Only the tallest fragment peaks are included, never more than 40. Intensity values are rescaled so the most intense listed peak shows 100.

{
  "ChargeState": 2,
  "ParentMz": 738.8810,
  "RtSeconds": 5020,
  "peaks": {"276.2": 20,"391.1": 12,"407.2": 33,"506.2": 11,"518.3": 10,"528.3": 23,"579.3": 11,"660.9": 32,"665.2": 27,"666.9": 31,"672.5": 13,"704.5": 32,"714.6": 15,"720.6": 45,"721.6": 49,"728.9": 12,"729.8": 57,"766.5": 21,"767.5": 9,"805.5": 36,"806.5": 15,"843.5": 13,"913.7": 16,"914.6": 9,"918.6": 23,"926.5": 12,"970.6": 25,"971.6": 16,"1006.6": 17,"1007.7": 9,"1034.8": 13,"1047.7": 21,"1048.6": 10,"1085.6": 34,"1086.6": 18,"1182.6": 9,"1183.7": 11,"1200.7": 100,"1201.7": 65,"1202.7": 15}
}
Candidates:
  GVAN[Deamidated]SELTPELAFK | likely
Observed mass: 1475.747 Da
Ion assignments: 704.5 = y6, 805.5 = y7, 918.6 = y8, 1047.7 = y9, 660.9 = y12(2+), 672.5 = b7, 1183.7 = b12, 276.2 = y2-H2O, 729.8 = p-H2O(2+), 806.5 = y7 isotope, 1048.6 = y9 isotope

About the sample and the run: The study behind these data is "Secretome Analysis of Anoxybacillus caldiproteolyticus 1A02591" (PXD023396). Taxonomy: Thermaerobacillus caldiproteolyticus. Conditions of this sample: strain: 1A02591; material: culture supernatant (secretome); medium: casein medium (0.3% casein, 0.2% yeast extract, artificial seawater, pH 7.5); time: 12 h growth at 55°C; extract: TCA/acetone precipitated proteins, trypsin digest; genome: JAEILW000000000. The proteins were cleaved with trypsin. Fragmentation: CID; instrument: LTQ Orbitrap Elite. Low-resolution MS/MS; allow 0.5 m/z on fragment masses.